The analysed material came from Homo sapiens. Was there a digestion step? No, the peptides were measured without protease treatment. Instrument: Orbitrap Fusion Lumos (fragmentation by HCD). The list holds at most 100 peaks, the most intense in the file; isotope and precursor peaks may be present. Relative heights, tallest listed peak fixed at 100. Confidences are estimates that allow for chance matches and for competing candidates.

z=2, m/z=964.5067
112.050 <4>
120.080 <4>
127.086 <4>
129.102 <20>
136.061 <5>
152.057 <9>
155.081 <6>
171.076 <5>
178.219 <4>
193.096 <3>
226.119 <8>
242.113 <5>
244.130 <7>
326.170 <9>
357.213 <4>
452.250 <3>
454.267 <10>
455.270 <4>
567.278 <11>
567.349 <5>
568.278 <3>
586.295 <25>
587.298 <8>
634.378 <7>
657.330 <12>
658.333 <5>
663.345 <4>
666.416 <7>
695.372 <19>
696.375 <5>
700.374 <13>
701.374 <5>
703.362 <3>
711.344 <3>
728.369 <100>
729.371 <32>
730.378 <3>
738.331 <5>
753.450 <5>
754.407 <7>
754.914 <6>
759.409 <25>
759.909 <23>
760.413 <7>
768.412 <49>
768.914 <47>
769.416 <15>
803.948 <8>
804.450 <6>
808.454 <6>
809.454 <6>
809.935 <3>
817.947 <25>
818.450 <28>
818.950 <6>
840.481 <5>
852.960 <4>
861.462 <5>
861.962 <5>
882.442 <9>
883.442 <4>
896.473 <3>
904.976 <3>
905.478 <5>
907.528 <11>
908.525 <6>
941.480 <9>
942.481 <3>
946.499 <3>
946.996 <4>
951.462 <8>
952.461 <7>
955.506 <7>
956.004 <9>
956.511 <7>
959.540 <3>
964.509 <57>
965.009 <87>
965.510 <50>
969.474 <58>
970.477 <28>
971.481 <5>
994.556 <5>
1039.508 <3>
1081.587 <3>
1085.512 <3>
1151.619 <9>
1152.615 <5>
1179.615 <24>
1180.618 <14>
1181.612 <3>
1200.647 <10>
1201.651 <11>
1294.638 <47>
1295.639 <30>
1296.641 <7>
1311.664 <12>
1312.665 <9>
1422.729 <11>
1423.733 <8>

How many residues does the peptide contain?
19 residues.

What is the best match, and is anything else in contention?
1. RVSQDAAPGSPLDKLVSST | secure, 99%

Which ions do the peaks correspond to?
728.369,b7
965.009,precursor++ 13C
969.474,b10
964.509,precursor++
965.510,precursor++ 13C2
768.412,b15++
1294.638,b13
768.914,b15++ 13C
729.371,b7 13C
1295.639,b13 13C
818.450,b16++ 13C
970.477,b10 13C
817.947,b16++
759.409,b15-H2O++
586.295,b5
1179.615,b12
759.909,b15-H2O++ 13C
769.416,b15++ 13C2
1180.618,b12 13C
700.374,a7
657.330,b6
567.278,int. PGSPLD
1201.651,y12 13C
1422.729,b14
1200.647,y12
454.267,int. PLDK
956.004,precursor-H2O++ 13C
326.170,int. PLD
941.480,a10
1151.619,a12
882.442,b9
951.462,b10-H2O
587.298,b5 13C
226.119,int. APG
1423.733,b14 13C
760.413,b15-H2O++ 13C2
666.416,int. PLDKLV
956.511,precursor-H2O++ 13C2
244.130,int. DK
634.378,y6
952.461,b10-H2O 13C
1296.641,b13 13C2
955.506,precursor-H2O++
818.950,b16++ 13C2
155.081,int. PG
971.481,b10 13C2
905.478,b18++ 13C
861.462,b17++
861.962,b17++ 13C
658.333,b6 13C
567.349,int. PLDKL
242.113,int. PGS
701.374,a7 13C
1152.615,a12 13C
883.442,b9 13C
357.213,int. LDK
127.086,int. PG-CO
663.345,y14-NH3++
455.270,int. PLDK 13C
1181.612,b12 13C2
942.481,a10 13C
904.976,b18++
568.278,int. PGSPLD 13C
703.362,b14-NH3++
452.250,int. PGSPL
711.344,b7-NH3
896.473,b18-NH3++
959.540,y9
730.378,b7 13C2

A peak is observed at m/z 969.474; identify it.
m/z 969.474 = b10; the first 10 residues (RVSQDAAPGS), charge 1+.

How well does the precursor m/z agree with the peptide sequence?
We calculate m/z 964.5078, so the error is -1.2 ppm.

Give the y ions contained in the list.
y6, y9 and y12.